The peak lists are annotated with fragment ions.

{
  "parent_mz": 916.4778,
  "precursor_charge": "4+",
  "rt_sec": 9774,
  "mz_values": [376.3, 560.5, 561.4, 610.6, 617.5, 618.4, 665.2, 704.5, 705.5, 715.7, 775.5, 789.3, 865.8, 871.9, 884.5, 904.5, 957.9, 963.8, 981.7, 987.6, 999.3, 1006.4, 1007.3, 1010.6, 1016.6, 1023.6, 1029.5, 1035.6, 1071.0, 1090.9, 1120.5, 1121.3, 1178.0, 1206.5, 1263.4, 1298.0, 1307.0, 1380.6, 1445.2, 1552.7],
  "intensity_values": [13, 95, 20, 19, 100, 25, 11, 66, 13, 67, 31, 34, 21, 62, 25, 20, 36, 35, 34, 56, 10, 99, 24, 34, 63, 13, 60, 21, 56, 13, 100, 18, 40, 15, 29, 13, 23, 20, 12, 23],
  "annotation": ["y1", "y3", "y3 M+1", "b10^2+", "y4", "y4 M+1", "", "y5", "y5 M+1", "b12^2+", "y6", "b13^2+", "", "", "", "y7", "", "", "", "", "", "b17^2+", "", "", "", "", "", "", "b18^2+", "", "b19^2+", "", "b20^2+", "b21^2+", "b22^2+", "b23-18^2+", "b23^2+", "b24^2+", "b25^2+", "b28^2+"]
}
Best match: [+229.1629]-LVSQTGPVHAPIFTM[+15.9949]SVEVDGNSFEASGPSK[+229.1629] (near certain, 99%)
Modified residues: a TMT 6/10/11-plex tag on the N-terminus, oxidation on M15 and a TMT 6/10/11-plex tag on K31 | Elemental formula: C156[13C]8H258N38[15N]2O52S | Monoisotopic mass: 3661.8704 Da | Intensity explained: 64% | Bond coverage: 16 of 30 | Source protein: Interleukin enhancer-binding factor 3 (ILF3, Q12906) | Species: Homo sapiens | Order not fixed by the main ion series: L1-A10, P11-I12, T14-V17, P29-S30

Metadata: In terms of species, the sample is from Homo sapiens. Experimental condition: run type: fraction series; strain: Jurkat; material: cells; health: T-cell acute lymphoblastic leukemia cell line; time: 4 hours; tmt channels: vehicle (DMSO) x3, ALV1 1 µM, ALV2 1 µM; fraction: 11. Protease: trypsin. The measurements used Orbitrap Fusion Lumos as the mass spectrometer and CID for fragmentation. Fragment tolerance: 0.5 m/z.